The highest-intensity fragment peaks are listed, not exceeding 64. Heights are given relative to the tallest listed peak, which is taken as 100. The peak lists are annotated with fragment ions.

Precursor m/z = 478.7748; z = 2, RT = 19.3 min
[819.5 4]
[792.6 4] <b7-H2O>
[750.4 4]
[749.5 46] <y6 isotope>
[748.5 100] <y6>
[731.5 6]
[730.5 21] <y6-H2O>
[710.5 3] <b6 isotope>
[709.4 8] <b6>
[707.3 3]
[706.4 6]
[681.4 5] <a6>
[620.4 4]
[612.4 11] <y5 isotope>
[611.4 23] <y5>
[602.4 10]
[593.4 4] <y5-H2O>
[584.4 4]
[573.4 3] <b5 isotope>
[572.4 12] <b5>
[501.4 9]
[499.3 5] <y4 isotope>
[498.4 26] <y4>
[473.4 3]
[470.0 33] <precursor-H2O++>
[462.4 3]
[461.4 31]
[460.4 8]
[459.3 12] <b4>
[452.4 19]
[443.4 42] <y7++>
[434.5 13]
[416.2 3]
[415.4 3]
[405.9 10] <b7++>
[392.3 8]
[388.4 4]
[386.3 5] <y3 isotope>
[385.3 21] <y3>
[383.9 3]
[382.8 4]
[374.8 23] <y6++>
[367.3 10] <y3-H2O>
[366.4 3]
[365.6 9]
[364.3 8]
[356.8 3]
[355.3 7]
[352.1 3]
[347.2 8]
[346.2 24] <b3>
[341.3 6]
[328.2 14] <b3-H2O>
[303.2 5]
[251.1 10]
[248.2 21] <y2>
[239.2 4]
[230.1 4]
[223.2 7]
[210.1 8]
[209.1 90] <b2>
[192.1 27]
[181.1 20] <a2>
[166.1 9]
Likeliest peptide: AHHILHTK (99%)
Modified residues: none; Chemical formula: C43H69N15O10; Calculated mass: 955.5352 Da; Precursor mass error: -0.1 ppm; Share of listed intensity explained: 68%; Backbone bonds with an ion: 7 of 7; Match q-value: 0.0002; Observed mass: 955.535 Da

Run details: Experimental condition: organism: enrichment culture (Acetobacterium wieringae and Comamonas sp.); material: cells; medium: H2/bicarbonate minimal medium; treatment: no isoprene; time: 10 days. Peptides were generated by digestion with trypsin. The peptide ions were fragmented by HCD; the mass spectrometer was Orbitrap Fusion Lumos. Fragment tolerance: 0.5 m/z.